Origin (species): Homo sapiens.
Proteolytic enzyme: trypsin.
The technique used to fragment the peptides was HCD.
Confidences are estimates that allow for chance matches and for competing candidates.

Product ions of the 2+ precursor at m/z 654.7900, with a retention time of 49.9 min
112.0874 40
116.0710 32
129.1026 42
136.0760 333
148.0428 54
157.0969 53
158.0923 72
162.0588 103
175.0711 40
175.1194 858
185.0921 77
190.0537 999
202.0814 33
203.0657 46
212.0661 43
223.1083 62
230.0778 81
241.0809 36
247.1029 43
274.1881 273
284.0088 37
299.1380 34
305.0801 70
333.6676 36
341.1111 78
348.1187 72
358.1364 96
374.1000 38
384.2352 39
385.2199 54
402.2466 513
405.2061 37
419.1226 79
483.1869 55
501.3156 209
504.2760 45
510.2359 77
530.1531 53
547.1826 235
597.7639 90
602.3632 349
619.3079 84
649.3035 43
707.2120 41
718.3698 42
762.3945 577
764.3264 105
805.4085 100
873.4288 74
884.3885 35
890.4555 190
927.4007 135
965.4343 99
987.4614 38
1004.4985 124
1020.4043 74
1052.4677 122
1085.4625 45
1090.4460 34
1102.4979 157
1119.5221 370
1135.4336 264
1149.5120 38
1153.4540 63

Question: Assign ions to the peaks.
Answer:
175.1194  y1
274.1881  y2
402.2466  y3
501.3156  y4
602.3632  y5
762.3945  y6
890.4555  y7
1004.4985  y8
1119.5221  y9
190.0537  b1
305.0801  b2
419.1226  b3
547.1826  b4
707.2120  b5
158.0923  y1-NH3
384.2352  y3-H2O
385.2199  y3-NH3
873.4288  y7-NH3
987.4614  y8-NH3
1102.4979  y9-NH3
241.0809  b2-CH4SO
483.1869  b4-CH4SO
530.1531  b4-NH3
162.0588  a1
202.0814  int(DN-CO)
230.0778  int(DN)
358.1364  int(DNQ)
112.0874  immonium R-NH3

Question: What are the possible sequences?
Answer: (+42.01)-M(+15.99)DNQC(+57.02)TVQVR
How sure: 0.99
Likely co-fragmented peptide: ASPSC(+57.02)SVDVTER [z=2] - y4 504.2760, y5 619.3079, y6 718.3698, y7 805.4085, y8 965.4343, y9 1052.4677